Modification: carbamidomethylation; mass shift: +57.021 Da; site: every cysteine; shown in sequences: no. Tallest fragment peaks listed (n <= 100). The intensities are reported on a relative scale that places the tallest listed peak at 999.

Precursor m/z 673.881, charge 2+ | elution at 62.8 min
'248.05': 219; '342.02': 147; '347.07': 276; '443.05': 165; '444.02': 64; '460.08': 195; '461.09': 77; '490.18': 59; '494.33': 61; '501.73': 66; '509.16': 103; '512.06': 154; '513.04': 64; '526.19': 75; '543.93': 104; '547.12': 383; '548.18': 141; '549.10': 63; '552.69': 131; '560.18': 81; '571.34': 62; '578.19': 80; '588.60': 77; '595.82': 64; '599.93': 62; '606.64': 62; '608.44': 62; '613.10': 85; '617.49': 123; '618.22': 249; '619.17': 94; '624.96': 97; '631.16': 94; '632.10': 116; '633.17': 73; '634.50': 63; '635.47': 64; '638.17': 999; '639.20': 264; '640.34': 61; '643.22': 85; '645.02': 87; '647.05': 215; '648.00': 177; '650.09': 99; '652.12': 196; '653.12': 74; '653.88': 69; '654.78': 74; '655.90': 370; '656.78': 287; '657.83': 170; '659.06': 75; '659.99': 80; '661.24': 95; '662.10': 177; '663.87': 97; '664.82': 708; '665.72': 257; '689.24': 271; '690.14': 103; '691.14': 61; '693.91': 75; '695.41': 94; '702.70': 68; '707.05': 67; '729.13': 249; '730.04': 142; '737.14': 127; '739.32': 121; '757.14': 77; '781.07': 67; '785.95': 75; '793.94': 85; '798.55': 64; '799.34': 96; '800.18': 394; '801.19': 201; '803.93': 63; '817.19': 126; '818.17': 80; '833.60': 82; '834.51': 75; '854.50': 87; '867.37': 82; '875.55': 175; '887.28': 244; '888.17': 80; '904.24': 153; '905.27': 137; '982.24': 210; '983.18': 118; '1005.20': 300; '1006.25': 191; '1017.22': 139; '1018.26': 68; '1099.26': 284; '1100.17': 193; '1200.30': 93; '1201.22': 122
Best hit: (fo)-TLVTSQAASLVTK (0.90)
PTMs: formylation on the N-terminus
Chemical formula: C58H103N15O21
Bond coverage: 10 of 12
Measured neutral mass: 1345.747 Da
Fragment assignments:
* 248.05 = y2
* 347.07 = y3
* 460.08 = y4
* 547.12 = y5
* 618.22 = y6
* 689.24 = y7
* 817.19 = y8
* 904.24 = y9
* 1005.20 = y10
* 552.69 = y11^2
* 342.02 = b3
* 443.05 = b4
* 729.13 = b7
* 800.18 = b8
* 887.28 = b9
* 512.06 = b5-H2O
* 982.24 = b10-H2O
* 664.82 = precursor-H2O^2
* 444.02 = b4+i
* 461.09 = y4+i
* 548.18 = y5+i
* 619.17 = y6+i
* 690.14 = y7+i
* 730.04 = b7+i
* 801.19 = b8+i
* 818.17 = y8+i
* 888.17 = b9+i
* 983.18 = b10-H2O+i
* 1006.25 = y10+i

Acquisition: Digest: trypsin. Fragmented by CID. Fragment tolerance: 0.5 m/z.